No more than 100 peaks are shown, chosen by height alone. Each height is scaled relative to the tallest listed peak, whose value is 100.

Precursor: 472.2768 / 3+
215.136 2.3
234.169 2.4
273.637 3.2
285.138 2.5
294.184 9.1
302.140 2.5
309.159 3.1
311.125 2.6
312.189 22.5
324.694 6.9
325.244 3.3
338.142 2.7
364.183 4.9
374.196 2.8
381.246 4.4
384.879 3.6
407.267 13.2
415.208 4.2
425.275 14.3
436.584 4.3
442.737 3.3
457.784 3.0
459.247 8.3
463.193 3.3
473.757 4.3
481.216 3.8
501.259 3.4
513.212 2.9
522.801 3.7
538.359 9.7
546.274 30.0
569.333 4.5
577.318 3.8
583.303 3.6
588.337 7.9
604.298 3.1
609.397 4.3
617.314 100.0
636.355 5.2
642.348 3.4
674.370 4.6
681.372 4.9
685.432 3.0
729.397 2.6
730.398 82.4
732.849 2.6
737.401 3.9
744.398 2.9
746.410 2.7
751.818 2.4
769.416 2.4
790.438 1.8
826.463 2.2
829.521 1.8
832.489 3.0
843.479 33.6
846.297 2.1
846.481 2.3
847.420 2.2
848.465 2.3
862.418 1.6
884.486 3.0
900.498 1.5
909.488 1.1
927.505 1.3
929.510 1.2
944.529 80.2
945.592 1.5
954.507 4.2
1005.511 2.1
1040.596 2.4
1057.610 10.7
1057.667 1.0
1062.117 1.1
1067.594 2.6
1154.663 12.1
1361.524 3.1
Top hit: FLPITLIASFHR - high
Modified residues: none
Molecular formula: C69H107N17O15
Intensity explained: 68%
Backbone bonds with an ion: 8 of 11
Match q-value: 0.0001
From protein: La-related protein 1 (Larp1, Q6ZQ58)
Location: 410-421
Peptide ends: one end was not made by the enzyme
Order taken from the database: F1-L2, F10-R12
Labelled peaks:
y3: 459.247
y4: 546.274
y5: 617.314
y5++: 309.159
y6: 730.398
y7: 843.479
y8: 944.529
y9: 1057.610
y10: 1154.663
b6: 685.432
y7-NH3: 826.463
y8-NH3: 927.505
y9-NH3: 1040.596
int(IT): 215.136
int(PIT): 312.189
int(LPIT): 425.275
int(PITLI): 538.359
int(PITLIA): 609.397

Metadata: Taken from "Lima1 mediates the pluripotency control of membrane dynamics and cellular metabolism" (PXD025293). Origin (species): Mus musculus. The sample: treatment: proximity-dependent biotinylation of Lima1 interactors; extract: anti-biotin antibody enrichment of biotinylated peptides. Proteins were cut into peptides with trypsin. Acquisition instrument: timsTOF Pro. Fragment peaks have been charge-reduced to 1+ wherever their charge could be determined.